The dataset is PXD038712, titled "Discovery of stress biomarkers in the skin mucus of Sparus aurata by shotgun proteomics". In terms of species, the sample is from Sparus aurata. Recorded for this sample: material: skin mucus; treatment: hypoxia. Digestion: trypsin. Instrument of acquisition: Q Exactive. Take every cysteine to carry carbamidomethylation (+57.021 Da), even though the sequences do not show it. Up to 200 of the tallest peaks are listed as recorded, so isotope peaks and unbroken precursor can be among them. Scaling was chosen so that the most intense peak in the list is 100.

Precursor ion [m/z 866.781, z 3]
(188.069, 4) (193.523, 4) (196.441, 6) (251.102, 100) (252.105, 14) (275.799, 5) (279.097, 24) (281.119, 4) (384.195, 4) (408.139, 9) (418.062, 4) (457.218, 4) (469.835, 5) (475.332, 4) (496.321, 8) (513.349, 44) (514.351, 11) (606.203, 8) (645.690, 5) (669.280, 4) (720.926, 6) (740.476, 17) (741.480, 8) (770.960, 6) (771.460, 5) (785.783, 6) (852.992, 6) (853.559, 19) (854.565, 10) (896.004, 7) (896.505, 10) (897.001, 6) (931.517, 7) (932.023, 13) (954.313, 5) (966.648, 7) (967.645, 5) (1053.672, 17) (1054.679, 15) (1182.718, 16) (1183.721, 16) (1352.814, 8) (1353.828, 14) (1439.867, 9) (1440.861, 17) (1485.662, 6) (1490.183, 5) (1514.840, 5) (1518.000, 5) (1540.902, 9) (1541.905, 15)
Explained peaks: 513.35 (y4), 740.48 (y6), 853.56 (y7), 966.65 (y8), 1053.67 (y9), 1182.72 (y10), 1352.81 (y12), 1439.87 (y13), 1540.90 (y14), 770.96 (y14^2+), 896.00 (y16^2+), 931.52 (y17^2+), 279.10 (b2), 408.14 (b3), 496.32 (y4-NH3), 606.20 (b5-H2O), 251.10 (a2), 252.11 (a2 iso1), 514.35 (y4 iso1), 741.48 (y6 iso1), 771.46 (y14^2+ iso1), 854.57 (y7 iso1), 896.51 (y16^2+ iso1), 897.00 (y16^2+ iso2), 932.02 (y17^2+ iso1), 967.65 (y8 iso1), 1054.68 (y9 iso1), 1183.72 (y10 iso1), 1541.91 (y14 iso1)
Call: DYETDLASYTSGLESLLNIPIKR
ID confidence: near certain, 99%
Formula: C115H184N28O40
Calculated monoisotopic mass: 2597.3225 Da
Cleavages seen: 13 of 22
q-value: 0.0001
Protein: Desmoplakin b (LOC115591463, A0A671W225)
Protein positions: 1055-1077
Order not fixed by the main ion series: D1-Y2, T4-L6, S8-Y9, G12-L13, N18-I19, P20-R23